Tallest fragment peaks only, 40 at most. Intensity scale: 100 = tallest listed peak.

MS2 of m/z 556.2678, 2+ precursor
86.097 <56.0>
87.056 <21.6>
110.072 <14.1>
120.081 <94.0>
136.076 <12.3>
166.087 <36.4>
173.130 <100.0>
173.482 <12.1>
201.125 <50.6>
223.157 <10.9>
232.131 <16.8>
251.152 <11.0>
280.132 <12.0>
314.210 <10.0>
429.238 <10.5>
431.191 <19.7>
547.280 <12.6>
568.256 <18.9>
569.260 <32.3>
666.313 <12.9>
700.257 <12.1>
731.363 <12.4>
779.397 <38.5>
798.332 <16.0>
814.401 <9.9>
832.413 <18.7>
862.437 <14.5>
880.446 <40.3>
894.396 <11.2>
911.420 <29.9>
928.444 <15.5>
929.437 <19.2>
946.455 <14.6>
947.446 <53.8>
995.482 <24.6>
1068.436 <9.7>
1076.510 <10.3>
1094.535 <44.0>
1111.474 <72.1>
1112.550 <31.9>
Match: SLLDSTNTNF, probability 99%
Molecular formula: C47H74N12O19 | Matched intensity: 52% | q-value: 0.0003 | Source protein: Receptor-interacting serine/threonine-protein kinase 1 (RIPK1, Q13546) | Location: 555-564 | Protein's organism: Homo sapiens | Order taken from the database: S1-L2, S5-N7
Peak labels: {"166.087": "y1", "280.132": "y2", "798.332": "y7", "911.420": "y8", "201.125": "b2", "314.210": "b3", "429.238": "b4", "731.363": "b7", "832.413": "b8", "946.455": "b9", "894.396": "y8-NH3", "814.401": "b8-H2O", "928.444": "b9-H2O", "929.437": "b9-NH3", "173.130": "a2", "431.191": "int TNTN", "86.097": "imm(L/I)", "87.056": "imm(N)", "120.081": "imm(F)"}

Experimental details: Sampled organism(s): Homo sapiens. The sample: run type: fraction series; strain: SK-N-MC expressing HLA-A*02:01; material: cells; health: Ewing sarcoma; treatment: untreated; extract: HLA class I peptides (bb7.2 immunoprecipitation); fraction: 1. Note that the peptides were measured with no protease digestion. The spectra were recorded on Orbitrap Fusion.